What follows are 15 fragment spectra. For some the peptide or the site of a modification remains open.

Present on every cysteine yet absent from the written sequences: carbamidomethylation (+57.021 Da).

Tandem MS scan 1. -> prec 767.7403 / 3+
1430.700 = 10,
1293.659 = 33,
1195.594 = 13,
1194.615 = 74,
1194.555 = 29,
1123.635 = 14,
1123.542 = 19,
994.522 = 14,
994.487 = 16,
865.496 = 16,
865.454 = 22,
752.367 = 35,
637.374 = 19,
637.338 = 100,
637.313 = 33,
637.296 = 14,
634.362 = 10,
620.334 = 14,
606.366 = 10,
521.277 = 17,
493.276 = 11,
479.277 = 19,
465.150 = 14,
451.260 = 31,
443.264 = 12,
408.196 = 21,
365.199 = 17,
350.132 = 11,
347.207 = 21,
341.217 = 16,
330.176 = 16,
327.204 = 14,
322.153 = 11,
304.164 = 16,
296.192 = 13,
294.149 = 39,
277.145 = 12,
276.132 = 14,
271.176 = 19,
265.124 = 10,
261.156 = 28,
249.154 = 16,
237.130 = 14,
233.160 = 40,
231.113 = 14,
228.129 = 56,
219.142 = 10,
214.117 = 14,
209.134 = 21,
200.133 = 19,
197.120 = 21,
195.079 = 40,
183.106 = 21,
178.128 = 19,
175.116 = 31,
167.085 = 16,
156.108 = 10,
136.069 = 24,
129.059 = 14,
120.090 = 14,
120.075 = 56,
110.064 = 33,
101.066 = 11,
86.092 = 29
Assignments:
y_1+: 175.12
y_2-NH3+: 271.18
internal-LNV: 327.20
y_3+: 451.26
y_5+: 637.34
y_6+: 752.37
y_7+: 865.45
y_8+: 994.49
y_9+: 1123.54
y_10+: 1194.56
y_11+: 1293.66
y_12+: 1430.70
Peptide candidates:
1. AGVFILNVGHVAEEIDGEYLR	fairly confident, 90%
Modifications: none; Theoretical neutral mass: 2300.1801 Da; Intensity explained: 25%

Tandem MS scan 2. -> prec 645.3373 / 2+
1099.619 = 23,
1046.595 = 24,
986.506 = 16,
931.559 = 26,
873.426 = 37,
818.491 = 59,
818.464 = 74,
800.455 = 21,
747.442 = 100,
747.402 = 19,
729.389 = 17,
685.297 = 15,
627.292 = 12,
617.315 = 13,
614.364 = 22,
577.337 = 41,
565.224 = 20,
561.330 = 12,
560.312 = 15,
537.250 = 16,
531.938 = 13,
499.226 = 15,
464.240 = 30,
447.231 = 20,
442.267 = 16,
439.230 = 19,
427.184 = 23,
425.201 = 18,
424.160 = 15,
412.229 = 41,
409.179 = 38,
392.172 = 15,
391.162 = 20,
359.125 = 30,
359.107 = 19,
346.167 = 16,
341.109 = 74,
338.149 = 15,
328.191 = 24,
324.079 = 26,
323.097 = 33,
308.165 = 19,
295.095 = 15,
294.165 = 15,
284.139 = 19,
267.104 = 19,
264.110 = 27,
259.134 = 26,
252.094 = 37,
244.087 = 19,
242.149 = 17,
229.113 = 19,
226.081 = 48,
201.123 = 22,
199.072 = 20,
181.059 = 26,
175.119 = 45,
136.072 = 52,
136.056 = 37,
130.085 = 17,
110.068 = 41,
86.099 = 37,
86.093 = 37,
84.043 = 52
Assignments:
L/I immonium: 86.10
y_1+: 175.12
b_2-H2O+: 226.08
internal-IAG: 242.15
b_3-H2O+: 341.11
y_3-NH3+: 346.17
b_3+: 359.13
y_4-NH3+: 447.23
y_4+: 464.24
y_5-NH3+: 560.31
y_5+: 577.34
y_7+: 747.44
y_8-H2O+: 800.46
y_8+: 818.46
y_9+: 931.56
y_10+: 1046.60
Peptide candidates:
1. ENDIAGILTSTR	confident, 99%
Modifications: none; Theoretical neutral mass: 1288.6623 Da; Intensity explained: 35%

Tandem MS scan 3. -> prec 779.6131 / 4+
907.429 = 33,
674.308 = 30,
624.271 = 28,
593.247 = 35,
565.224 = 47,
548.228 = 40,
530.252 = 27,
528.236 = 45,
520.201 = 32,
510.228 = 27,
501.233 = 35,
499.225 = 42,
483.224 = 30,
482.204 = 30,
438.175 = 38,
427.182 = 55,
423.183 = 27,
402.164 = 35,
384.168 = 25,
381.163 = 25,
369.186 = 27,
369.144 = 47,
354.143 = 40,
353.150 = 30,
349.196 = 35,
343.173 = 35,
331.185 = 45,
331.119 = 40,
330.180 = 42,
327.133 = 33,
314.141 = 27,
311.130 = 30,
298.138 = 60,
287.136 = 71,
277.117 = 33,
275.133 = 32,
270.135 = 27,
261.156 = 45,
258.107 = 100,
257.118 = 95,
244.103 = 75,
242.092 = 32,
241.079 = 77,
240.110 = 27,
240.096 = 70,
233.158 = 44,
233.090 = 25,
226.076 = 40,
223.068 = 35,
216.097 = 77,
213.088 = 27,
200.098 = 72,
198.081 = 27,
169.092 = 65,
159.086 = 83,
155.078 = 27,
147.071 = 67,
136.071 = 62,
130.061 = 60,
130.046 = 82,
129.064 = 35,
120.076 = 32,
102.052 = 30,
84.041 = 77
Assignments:
y_2-NH3+: 258.11
y_2+: 275.13
b_6+: 565.22
y_6+: 674.31
Peptide candidates:
1. YDSGAAVGWVPAPAEETNQQQNQAQAEQQ	tentative, 60%

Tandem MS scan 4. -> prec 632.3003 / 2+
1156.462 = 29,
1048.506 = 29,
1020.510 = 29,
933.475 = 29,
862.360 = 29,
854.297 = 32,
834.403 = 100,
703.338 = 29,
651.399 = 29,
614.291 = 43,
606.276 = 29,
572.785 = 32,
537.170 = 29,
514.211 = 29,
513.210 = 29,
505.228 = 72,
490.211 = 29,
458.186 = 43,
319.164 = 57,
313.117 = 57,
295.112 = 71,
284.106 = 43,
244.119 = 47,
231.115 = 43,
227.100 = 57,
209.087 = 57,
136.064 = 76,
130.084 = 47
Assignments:
b_4-H2O+: 313.12
y_3+: 319.16
y_5+: 505.23
y_8+: 834.40
y_9+: 933.48
y_10+: 1020.51
Peptide candidates:
1. GDASVMVVGEGDK	fairly confident, 90%
Modifications: none; Theoretical neutral mass: 1262.5813 Da; Intensity explained: 28%

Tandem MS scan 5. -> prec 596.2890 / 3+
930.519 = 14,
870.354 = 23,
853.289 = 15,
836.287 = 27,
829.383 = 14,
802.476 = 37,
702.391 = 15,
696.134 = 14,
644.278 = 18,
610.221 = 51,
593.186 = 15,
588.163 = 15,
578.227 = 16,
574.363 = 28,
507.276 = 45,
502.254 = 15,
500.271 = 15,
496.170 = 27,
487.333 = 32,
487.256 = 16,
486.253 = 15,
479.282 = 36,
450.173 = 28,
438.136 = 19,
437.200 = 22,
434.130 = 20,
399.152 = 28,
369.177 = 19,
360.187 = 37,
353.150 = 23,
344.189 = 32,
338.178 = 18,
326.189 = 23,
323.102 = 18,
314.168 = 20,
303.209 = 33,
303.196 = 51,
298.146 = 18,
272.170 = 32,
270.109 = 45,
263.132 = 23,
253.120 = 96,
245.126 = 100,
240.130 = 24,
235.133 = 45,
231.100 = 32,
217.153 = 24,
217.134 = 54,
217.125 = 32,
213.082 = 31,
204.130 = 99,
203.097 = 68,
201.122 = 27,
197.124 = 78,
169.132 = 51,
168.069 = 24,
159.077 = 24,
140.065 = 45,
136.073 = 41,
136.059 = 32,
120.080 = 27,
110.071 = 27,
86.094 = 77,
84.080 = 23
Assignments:
L/I immonium: 86.09
y_2+: 204.13
b_2+: 231.10
y_3+: 303.21
y_5+: 487.33
y_6+: 574.36
y_8+: 802.48
y_9+: 930.52
Peptide candidates:
1. TEPGDENNQDISALVGK	fairly confident, 90%
Modifications: none; Theoretical neutral mass: 1785.8381 Da; Intensity explained: 17%

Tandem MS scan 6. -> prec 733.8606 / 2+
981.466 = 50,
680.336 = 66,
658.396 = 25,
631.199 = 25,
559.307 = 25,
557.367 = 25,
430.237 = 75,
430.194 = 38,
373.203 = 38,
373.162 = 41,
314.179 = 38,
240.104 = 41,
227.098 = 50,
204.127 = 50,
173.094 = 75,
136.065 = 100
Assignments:
b_2+: 173.09
y_4+: 430.24
y_6+: 680.34
y_9+: 981.47
Peptide candidates:
1. TAIEAVSDYSPEGK	fairly confident, 90%
Modifications: none; Theoretical neutral mass: 1465.6937 Da; Intensity explained: 35%

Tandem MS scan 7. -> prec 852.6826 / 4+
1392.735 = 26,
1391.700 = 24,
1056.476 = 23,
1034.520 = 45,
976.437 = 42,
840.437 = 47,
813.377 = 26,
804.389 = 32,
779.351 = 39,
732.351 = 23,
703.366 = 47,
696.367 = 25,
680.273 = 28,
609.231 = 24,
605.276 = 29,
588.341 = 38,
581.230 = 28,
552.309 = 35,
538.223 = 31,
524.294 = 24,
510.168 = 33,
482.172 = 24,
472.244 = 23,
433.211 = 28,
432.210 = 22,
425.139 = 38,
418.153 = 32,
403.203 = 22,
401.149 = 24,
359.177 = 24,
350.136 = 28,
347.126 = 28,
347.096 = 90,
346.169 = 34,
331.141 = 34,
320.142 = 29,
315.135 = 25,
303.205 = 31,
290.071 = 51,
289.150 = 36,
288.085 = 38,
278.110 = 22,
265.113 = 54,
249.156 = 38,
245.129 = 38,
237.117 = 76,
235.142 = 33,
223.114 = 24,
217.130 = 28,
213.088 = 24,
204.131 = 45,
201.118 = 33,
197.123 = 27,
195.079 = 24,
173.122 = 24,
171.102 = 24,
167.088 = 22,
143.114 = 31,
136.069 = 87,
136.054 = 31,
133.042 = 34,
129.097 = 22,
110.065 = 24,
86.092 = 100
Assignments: -
Peptide candidates: no reliable match

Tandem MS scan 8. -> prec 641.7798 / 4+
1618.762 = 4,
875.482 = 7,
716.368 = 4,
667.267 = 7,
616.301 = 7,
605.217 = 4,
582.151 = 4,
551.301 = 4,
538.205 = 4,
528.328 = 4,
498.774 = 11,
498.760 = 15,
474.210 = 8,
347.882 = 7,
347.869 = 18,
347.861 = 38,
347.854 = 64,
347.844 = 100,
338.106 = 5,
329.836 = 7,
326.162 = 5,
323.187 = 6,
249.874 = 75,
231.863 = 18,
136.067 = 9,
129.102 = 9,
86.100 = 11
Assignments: -
Peptide candidates: unidentified

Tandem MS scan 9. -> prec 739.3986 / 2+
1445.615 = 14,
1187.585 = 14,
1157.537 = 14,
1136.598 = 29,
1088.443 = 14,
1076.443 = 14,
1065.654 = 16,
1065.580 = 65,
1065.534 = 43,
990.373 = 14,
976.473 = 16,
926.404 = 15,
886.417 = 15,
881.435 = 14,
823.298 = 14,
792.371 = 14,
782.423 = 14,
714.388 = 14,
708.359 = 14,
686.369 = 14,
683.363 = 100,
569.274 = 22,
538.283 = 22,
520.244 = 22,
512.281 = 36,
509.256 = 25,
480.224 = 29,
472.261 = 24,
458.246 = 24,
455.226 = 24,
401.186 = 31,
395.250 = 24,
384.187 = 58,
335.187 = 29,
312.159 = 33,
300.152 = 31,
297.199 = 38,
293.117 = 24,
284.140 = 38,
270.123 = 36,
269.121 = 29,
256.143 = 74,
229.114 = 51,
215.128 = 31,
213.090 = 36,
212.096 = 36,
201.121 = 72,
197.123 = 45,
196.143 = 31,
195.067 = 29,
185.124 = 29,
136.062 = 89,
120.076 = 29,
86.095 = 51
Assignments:
L/I immonium: 86.10
a_2+: 201.12
b_2+: 229.11
y_3-NH3+: 384.19
y_4-NH3+: 455.23
y_5-NH3+: 569.27
y_7+: 782.42
y_9+: 1065.53
y_10+: 1136.60
Peptide candidates:
1. DLLAPWVPNAPER	leaning, 65%

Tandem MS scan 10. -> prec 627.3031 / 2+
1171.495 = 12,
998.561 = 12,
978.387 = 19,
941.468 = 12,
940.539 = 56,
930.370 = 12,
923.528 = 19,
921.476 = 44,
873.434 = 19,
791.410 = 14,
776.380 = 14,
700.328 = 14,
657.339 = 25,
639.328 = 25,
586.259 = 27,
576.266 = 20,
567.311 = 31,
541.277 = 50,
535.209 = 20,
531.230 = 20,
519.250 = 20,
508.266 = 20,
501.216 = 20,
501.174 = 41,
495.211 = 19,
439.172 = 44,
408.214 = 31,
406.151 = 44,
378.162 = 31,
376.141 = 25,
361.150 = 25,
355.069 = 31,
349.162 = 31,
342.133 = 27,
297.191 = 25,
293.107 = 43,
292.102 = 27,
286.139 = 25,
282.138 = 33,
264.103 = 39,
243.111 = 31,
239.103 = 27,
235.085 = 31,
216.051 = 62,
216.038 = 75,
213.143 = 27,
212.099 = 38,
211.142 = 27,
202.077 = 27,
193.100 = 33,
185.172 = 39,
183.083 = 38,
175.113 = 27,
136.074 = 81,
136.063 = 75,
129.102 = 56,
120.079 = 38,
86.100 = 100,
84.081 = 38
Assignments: -
Peptide candidates: no reliable match

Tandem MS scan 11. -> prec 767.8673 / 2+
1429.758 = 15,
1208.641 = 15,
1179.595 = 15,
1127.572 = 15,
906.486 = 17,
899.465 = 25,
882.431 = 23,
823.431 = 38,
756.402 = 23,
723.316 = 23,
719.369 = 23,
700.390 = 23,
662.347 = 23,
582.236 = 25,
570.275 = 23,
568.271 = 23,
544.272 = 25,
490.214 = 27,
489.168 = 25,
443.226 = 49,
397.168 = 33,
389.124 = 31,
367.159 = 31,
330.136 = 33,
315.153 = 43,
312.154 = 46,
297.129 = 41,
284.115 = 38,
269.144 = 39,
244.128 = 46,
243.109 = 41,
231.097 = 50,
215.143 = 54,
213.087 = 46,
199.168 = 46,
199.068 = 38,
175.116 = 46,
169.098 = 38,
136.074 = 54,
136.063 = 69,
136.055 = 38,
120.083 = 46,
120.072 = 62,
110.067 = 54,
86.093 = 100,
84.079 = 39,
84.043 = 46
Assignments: -
Peptide candidates: not identified

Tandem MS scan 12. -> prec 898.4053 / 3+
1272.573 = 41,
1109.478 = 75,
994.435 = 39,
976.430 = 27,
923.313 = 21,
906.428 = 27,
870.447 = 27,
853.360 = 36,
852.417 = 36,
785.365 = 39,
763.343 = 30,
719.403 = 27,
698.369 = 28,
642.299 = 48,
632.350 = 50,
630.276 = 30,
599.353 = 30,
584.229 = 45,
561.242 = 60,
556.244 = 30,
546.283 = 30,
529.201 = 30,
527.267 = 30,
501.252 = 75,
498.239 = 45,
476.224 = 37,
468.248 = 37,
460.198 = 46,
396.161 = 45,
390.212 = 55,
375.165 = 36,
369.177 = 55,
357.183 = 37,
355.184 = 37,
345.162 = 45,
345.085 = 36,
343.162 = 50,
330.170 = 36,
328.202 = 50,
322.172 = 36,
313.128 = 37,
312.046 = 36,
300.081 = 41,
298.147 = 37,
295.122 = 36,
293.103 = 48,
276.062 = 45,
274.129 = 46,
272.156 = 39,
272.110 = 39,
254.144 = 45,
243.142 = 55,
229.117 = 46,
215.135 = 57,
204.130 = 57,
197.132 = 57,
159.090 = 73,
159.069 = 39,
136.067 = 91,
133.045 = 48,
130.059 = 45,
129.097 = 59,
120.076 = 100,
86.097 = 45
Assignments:
L/I immonium: 86.10
W immonium: 159.09
y_2+: 204.13
y_3+: 390.21
b_4-H2O+: 460.20
y_4-H2O+: 501.25
b_5-H2O+: 561.24
y_5+: 632.35
b_8+: 906.43
y_8-H2O+: 976.43
y_8+: 994.44
y_9+: 1109.48
Peptide candidates:
1. FSWGTLDVLETGDYDCDSIEWGK	leaning, 70%

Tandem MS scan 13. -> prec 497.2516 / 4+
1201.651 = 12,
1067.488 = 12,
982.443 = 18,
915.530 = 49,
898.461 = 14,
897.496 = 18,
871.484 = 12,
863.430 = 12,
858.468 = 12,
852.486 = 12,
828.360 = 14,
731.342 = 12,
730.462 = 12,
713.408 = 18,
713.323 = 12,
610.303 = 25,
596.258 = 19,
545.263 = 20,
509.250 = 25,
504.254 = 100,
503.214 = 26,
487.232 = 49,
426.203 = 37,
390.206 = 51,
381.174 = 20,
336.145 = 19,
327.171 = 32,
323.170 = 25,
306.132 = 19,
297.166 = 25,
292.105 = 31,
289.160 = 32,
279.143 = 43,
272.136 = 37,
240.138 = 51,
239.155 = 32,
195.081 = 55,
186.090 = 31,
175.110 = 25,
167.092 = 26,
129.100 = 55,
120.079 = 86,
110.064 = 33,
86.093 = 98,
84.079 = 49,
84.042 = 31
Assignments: -
Peptide candidates: unknown

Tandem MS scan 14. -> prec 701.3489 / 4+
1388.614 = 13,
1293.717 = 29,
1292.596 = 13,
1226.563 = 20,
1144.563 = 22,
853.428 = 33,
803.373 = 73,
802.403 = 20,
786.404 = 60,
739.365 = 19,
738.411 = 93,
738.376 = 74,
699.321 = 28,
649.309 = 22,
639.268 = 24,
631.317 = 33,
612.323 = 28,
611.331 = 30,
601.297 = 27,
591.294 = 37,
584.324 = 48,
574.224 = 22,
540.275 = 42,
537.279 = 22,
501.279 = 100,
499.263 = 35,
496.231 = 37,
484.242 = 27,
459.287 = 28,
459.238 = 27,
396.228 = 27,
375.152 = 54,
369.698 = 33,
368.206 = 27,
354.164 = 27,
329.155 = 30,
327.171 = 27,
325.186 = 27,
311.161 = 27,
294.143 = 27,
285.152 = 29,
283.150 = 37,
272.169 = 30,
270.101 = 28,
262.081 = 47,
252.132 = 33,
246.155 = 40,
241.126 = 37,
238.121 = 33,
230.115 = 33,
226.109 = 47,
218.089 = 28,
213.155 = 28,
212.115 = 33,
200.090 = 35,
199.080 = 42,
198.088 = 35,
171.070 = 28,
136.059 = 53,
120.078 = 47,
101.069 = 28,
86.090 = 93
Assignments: -
Peptide candidates: unassigned

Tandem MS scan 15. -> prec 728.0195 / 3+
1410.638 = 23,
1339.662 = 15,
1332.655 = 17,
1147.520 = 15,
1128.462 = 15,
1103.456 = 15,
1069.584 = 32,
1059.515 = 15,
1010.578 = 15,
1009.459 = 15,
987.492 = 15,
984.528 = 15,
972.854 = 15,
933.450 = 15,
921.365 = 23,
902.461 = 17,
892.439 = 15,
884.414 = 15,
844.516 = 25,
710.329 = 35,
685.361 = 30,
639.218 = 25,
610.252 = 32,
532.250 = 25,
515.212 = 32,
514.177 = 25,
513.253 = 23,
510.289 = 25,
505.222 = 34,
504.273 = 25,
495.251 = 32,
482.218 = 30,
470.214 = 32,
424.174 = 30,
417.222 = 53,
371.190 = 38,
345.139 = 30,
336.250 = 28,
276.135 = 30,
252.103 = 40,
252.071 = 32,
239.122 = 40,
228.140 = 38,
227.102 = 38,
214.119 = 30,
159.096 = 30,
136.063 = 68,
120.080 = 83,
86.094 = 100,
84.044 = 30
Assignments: -
Peptide candidates: no reliable match

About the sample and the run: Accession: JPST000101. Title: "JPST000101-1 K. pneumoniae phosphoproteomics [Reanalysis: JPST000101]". Species of origin: Klebsiella pneumoniae. Phosphoproteomics of bacteria using a phosphopeptide enrichment protocol designed to identify over 1000 phosphopeptides from a single bacterial sample, used to define serine/threonine phosphorylation motifs. The digestion used trypsin. The instrument in this experiment was TripleTOF 5600.